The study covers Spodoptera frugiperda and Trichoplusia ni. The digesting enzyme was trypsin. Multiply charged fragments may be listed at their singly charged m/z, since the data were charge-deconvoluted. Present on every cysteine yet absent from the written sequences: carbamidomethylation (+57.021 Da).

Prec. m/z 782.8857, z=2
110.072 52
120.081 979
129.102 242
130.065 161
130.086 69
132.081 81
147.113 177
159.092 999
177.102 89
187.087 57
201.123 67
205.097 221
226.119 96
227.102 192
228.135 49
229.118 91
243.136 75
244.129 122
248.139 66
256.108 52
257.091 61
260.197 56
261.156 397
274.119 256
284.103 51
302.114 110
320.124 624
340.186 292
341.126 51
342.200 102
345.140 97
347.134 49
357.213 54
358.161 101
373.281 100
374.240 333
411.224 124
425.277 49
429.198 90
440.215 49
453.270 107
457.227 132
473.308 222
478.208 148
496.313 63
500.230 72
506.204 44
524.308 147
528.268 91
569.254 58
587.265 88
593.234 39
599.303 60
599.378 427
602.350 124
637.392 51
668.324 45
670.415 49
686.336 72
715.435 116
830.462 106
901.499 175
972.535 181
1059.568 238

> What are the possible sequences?
FGDWSAADIEVLNK
Conf.: confident

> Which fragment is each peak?
120.08 -> imm. F, 129.10 -> y1-H2O+, 130.09 -> y1-NH3+, 147.11 -> y1+, 159.09 -> imm. W, 177.10 -> a2+, 187.09 -> b2-H2O+, 201.12 -> int(DI-CO), 205.10 -> b2+, 228.14 -> int(LN), 229.12 -> int(DI), 243.14 -> int(IE), 244.13 -> y2-NH3+, 256.11 -> int(WS-H2O), 261.16 -> y2+, 274.12 -> int(WS), 302.11 -> b3-H2O+, 320.12 -> b3+, 342.20 -> int(IEV), 345.14 -> int(SAAD), 357.21 -> y3-NH3+, 358.16 -> int(DIE), 374.24 -> y3+, 429.20 -> int(ADIE), 457.23 -> int(DIEV), 473.31 -> y4+, 478.21 -> a4+, 506.20 -> b4+, 593.23 -> b5+, 602.35 -> y5+, 715.44 -> y6+, 830.46 -> y7+, 901.50 -> y8+, 972.54 -> y9+, 1059.57 -> y10+

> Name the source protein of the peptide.
Obg-like ATPase 1 (LOC118267259, A0A9R0E5I7, Spodoptera frugiperda), residues 201 to 214; number of other genes with the same peptide: 2.

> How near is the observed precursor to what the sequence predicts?
Calculated m/z: 782.8857; error: 0.0 ppm.

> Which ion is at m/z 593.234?
Ion: b5+. m/z: 593.234. Corresponds to the first 5 residues (FGDWS), charge 1+.

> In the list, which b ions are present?
b2, b3, b4 and b5.